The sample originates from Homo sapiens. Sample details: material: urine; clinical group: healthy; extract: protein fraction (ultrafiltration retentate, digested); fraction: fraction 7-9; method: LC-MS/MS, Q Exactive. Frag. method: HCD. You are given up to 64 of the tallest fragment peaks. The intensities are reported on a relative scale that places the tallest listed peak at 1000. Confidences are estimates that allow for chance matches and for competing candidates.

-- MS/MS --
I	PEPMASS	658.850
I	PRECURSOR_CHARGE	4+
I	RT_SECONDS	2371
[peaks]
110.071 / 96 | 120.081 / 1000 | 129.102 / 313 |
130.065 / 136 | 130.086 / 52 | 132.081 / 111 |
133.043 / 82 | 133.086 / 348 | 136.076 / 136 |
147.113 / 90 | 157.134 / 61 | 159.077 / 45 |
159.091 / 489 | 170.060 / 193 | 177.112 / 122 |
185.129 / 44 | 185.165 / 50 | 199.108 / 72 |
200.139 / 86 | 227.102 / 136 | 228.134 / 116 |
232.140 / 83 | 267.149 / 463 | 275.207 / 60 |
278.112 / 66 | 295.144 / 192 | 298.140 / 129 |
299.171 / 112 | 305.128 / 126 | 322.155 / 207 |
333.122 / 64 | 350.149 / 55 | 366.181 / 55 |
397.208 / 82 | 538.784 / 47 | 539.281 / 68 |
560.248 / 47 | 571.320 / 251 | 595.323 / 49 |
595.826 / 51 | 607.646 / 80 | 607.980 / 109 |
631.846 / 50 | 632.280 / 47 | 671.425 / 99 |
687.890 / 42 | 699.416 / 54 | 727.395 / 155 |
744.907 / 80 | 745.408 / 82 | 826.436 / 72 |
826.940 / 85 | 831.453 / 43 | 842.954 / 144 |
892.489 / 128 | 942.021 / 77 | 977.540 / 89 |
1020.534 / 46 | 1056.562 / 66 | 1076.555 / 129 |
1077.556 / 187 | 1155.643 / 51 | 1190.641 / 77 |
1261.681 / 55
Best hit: FFASPEAVVSWQKVEEVKPLEGR
ID confidence: 0.99
Modifications: none; Formula: C122H186N30O35; Calculated monoisotopic mass: 2631.3697 Da; Share of listed intensity explained: 47%; Cleavages seen: 12 of 22; Protein: Neural cell adhesion molecule L1-like protein (CHL1, O00533); Protein's organism: Homo sapiens
Identified fragments: Imm-F = 120.08, int. AS = 159.08, Imm-W = 159.09, int. PE-CO = 199.11, int. PE = 227.10, y2 = 232.14, a2 = 267.15, b2 = 295.14, int. PEA = 298.14, b3 = 366.18, int. PEAV = 397.21, y5 = 571.32, y15+++ = 595.32, y6 = 699.42, y19+++ = 727.40, y14++ = 842.95, y15++ = 892.49, y16++ = 942.02, y17++ = 977.54, y9 = 1056.56, y10 = 1155.64